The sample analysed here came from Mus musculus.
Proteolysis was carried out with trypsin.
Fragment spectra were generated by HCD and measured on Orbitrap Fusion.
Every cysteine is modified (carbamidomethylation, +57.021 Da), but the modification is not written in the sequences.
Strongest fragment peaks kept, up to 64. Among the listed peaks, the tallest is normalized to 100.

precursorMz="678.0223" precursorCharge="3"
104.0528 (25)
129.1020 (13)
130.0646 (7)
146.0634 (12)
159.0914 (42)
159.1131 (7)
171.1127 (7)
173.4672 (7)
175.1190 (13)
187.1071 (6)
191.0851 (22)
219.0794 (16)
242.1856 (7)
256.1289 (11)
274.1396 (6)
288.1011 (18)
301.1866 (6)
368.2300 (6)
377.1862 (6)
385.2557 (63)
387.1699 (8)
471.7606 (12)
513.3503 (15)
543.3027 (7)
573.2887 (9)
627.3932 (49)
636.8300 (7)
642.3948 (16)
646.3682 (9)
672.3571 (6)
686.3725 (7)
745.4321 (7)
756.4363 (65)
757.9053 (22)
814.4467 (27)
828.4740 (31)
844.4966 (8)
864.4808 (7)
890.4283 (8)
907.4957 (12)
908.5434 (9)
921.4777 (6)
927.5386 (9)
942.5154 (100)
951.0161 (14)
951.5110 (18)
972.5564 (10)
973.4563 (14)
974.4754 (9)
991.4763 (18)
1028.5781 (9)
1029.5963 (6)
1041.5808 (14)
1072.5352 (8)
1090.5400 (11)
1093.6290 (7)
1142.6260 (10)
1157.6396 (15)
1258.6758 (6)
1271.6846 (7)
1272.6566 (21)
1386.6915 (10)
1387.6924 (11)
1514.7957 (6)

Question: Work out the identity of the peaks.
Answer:
104.0528  M immonium
159.0914  W immonium
159.1131  internal SV-CO
175.1190  y1
187.1071  internal SV
191.0851  a2
219.0794  b2
242.1856  internal LK
256.1289  internal SSV-H2O
274.1396  internal SSV
288.1011  b3-H2O
368.2300  y3-NH3
385.2557  y3
387.1699  b4-H2O
471.7606  y6++
627.3932  y4
756.4363  y5
757.9053  y11++
814.4467  y12++
890.4283  b8
907.4957  y14++
942.5154  y6
951.0161  y15++
951.5110  y15++ 13C
973.4563  b9-H2O
991.4763  b9
1041.5808  y7
1072.5352  b10-H2O
1090.5400  b10
1142.6260  y8
1271.6846  y9
1386.6915  y10
1387.6924  y10 13C
1514.7957  y11

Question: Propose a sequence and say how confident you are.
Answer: MSSVLKDETVWEK[+114.0429]PLR
Certainty: high